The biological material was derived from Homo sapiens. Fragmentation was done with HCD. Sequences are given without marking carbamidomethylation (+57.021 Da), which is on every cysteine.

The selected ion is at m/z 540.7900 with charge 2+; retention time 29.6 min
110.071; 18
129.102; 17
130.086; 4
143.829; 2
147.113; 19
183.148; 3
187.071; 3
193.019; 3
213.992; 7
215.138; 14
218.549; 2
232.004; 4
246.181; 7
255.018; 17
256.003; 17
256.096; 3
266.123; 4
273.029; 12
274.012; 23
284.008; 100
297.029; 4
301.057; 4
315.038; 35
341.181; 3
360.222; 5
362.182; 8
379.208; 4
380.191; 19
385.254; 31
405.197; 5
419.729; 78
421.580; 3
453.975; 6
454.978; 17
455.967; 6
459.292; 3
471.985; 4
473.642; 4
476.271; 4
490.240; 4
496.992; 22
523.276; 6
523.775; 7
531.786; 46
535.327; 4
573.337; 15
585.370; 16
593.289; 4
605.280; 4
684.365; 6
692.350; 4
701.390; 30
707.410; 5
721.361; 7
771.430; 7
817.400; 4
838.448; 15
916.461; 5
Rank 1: ELHQNVNVK (confidence 99%)
PTMs: none | Elemental formula: C46H77N15O15 | Intensity explained: 46% | Bonds covered: 8 of 8 | From protein: Vacuolar protein sorting-associated protein 35 (VPS35, Q96QK1) | Position in protein: 288-296 | Taxon: Homo sapiens
Matched peaks: 147.113 -> y1+ +K; 246.181 -> y2+ +V; 360.222 -> y3+ +N; 459.292 -> y4+ +V; 573.337 -> y5+ +N; 701.390 -> y6+ +Q; 838.448 -> y7+ +H; 419.729 -> y7++; 476.271 -> y8++ +L; 380.191 -> b3+ +ELH; 721.361 -> b6+ +QNV; 129.102 -> y1-H2O+; 130.086 -> y1-NH3+; 684.365 -> y6-NH3+; 362.182 -> b3-H2O+; 490.240 -> b4-H2O+; 817.400 -> b7-H2O+; 916.461 -> b8-H2O+; 215.138 -> a2+; 531.786 -> prec-H2O++; 266.123 -> int HQ; 379.208 -> int LHQ; 110.071 -> imm(H)